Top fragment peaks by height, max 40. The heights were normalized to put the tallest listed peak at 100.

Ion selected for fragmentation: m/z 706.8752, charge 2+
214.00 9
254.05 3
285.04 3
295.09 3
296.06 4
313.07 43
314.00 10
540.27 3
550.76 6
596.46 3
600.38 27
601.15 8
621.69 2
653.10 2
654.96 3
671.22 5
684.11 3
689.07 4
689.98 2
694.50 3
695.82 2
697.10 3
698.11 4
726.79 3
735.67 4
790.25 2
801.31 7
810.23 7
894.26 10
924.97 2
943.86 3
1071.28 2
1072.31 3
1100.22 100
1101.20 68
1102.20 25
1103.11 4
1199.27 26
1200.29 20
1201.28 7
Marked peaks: y9 = 1100.22; y9 2+ = 550.76; y10 2+ = 600.38; b2 = 214.00; b3 = 313.07; b7 = 810.23; b3-H2O = 295.09; b3-NH3 = 296.06; a3 = 285.04; y9 13C = 1101.20
Candidates:
1. NVVPDVWEVLDK | 0.90
Mass error: +0.8 ppm | Intensity explained: 60% | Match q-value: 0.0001 | Measured neutral mass: 1411.736 Da | Order not fixed by the main ion series: N1-V2, P4-W7, E8-K12

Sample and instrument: The protein sample was treated with trypsin for digestion. The technique used to fragment the peptides was CID. The fragment scans are low resolution (about ±0.5 m/z).